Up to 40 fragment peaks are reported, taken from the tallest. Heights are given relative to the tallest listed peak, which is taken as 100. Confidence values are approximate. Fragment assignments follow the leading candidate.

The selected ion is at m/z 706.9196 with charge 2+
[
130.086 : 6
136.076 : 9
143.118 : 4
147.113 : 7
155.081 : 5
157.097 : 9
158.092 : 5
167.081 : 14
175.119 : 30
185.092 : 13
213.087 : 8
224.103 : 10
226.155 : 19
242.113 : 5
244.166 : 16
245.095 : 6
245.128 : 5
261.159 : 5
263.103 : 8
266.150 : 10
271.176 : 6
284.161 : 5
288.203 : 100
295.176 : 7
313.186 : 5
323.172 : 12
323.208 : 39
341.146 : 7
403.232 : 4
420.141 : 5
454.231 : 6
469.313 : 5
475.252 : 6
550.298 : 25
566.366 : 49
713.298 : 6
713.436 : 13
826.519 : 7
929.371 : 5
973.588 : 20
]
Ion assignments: y5 (566.37); internal PPK (323.21); y8 (973.59); a3 (226.16); y2 (244.17); y6 (713.44); b4-H2O (323.17); internal GPS-H2O (224.10); internal PSV-H2O (266.15); b2 (157.10); y7 (826.52); y1 (147.11); y1-NH3 (130.09); y4 (469.31); internal GPS (242.11); internal PSV (284.16)
Leading candidate: VGPSVFIFPPKPK (prob. 99%)
Molecular formula: C71H109N15O15
Theoretical neutral mass: 1411.8228 Da
Intensity explained: 44%
Observed mass: 1411.825 Da
Peptide ends: one end was not made by the enzyme
Order not shown by the fragments: V1-G2, P3-V5, P10-K11

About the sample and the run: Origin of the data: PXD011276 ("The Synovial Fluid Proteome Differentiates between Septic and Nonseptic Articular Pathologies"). This sample is of Equus caballus origin. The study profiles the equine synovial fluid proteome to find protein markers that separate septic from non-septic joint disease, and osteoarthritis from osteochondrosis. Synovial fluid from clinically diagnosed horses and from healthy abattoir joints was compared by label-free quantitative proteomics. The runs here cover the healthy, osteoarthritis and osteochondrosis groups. The sample: material: synovial fluid; health: osteochondrosis; extract: ProteoMiner low-abundance protein enrichment, on-bead tryptic digest. The sample was digested using trypsin. Instrument for these spectra: Q Exactive.